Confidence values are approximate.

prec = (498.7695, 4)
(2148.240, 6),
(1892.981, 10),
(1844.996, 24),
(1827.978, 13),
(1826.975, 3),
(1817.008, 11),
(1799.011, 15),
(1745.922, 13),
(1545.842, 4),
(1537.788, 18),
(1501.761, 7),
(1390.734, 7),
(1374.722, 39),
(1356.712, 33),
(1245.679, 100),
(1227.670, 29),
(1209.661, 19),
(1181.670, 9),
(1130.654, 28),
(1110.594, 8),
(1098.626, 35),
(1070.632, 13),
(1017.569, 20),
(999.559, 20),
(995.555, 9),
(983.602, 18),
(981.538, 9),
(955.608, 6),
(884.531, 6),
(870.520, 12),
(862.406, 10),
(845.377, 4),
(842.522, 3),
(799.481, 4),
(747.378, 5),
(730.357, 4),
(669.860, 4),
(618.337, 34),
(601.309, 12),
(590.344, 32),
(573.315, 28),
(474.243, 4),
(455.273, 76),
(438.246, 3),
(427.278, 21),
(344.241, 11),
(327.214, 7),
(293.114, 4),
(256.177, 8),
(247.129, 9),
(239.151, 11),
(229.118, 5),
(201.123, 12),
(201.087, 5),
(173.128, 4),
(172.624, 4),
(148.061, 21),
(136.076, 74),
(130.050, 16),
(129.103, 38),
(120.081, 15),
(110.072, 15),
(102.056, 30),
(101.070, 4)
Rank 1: VRAQYEDIARKSKAEVE
Est. probability: 0.99
Elemental formula: C85H142N26O29
Monoisotopic mass: 1991.0436 Da
Error: +2.7 ppm
Bond coverage: 11 of 16
Neutral mass: 1991.049 Da
Residues the ladder does not order: A9-K13, A14-E15
Ion assignments:
imm(Q) 101.070
imm(E) 102.056
y1-H2O 130.050
imm(Y) 136.076
y1 148.061
internal AE 201.087
y2-H2O 229.118
b2-NH3 239.151
y2 247.129
b2 256.177
internal YE 293.114
b3 327.214
a4 427.278
b4-NH3 438.246
b4 455.273
a5 590.344
b5-NH3 601.309
b5 618.337
b6-NH3 730.357
b6 747.378
b7-NH3 845.377
b7 862.406
y9-H2O 999.559
y9 1017.569
y10 1130.654
y11-H2O 1227.670
y11 1245.679
y12-H2O 1356.712
y12 1374.722
y13 1537.788
b13 1545.842
b15 1745.922
a16 1817.008
b16-H2O 1826.975
b16-NH3 1827.978
b16 1844.996
y16 1892.981

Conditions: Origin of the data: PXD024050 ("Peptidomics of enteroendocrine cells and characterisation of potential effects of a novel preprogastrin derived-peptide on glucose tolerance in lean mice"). Sample from Mus musculus. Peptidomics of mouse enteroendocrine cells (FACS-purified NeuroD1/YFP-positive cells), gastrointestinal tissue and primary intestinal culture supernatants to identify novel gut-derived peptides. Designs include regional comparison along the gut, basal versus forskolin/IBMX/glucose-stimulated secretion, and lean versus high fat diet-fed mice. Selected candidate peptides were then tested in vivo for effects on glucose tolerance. Peptides analyzed as is, no protease digest. Source instrument: Q Exactive.